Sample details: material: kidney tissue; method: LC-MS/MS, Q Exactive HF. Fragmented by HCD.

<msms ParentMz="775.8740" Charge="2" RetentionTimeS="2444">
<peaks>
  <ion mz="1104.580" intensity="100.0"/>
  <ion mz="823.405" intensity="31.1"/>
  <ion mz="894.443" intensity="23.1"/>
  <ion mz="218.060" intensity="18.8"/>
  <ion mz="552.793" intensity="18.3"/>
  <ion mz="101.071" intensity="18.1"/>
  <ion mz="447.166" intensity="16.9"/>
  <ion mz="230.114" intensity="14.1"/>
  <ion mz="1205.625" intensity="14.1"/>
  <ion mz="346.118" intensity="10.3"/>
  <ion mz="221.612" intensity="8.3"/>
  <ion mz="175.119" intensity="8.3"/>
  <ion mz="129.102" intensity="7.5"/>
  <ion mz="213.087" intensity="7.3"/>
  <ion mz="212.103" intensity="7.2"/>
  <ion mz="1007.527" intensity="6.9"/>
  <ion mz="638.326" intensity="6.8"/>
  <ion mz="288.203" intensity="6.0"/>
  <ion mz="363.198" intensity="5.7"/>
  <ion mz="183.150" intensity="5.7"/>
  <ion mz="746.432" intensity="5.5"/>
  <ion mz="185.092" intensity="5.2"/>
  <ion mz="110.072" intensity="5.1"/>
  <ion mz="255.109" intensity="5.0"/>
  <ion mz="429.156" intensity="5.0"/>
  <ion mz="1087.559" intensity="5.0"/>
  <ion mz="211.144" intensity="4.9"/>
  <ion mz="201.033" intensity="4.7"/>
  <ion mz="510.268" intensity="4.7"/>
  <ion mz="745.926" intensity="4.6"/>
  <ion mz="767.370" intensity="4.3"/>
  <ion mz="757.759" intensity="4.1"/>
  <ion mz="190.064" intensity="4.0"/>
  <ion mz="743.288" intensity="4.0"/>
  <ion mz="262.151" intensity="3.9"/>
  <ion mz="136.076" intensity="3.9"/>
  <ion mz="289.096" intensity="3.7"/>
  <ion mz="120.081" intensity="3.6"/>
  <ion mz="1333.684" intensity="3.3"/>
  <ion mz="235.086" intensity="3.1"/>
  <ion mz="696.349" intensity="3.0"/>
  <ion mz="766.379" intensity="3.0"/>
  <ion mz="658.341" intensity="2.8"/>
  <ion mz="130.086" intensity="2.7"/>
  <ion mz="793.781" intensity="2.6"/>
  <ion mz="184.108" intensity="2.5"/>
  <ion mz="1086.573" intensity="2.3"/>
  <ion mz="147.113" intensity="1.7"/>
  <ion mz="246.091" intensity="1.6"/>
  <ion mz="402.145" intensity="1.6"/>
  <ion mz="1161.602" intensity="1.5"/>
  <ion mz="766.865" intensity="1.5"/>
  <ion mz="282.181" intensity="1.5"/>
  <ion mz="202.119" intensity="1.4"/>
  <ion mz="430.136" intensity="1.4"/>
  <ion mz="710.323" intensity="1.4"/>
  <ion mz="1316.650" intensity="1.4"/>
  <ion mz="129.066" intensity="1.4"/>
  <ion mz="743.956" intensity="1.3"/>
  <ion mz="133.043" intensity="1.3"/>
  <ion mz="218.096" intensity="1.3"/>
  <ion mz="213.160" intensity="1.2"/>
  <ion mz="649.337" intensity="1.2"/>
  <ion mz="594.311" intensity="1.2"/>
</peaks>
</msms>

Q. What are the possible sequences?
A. GC(cam)QTPLAGQQFTSR
Confidence: almost certain
Competing matches: none close

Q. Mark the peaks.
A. 175.12 y_1 | 262.15 y_2 | 363.20 y_3 | 510.27 y_4 | 638.33 y_5 | 766.38 y_6 | 823.41 y_7 | 894.44 y_8 | 1007.53 y_9 | 1104.58 y_10 | 552.79 y_10^2 | 1205.63 y_11 | 1333.68 y_12 | 218.06 b_2 | 346.12 b_3 | 447.17 b_4 | 1086.57 y_10-H2O | 1087.56 y_10-NH3 | 594.31 y_11-H2O^2 | 1316.65 y_12-NH3 | 658.34 y_12-H2O^2 | 429.16 b_4-H2O | 430.14 b_4-NH3 | 710.32 b_7-H2O | 190.06 a_2 | 766.87 parent-H2O^2 | 129.07 internal AG | 183.15 internal PL-CO | 202.12 internal QT-CO | 211.14 internal PL | 212.10 internal QT-H2O | 230.11 internal QT | 282.18 internal PLA | 289.10 internal C(cam)Q | 101.07 imm. Q | 120.08 imm. F | 133.04 imm. C(cam)

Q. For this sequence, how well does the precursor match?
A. The error is +1.8 ppm relative to the theoretical m/z of 775.8726.

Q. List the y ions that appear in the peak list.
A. y1, y2, y3, y4, y5, y6, y7, y8, y9, y10, y11 and y12.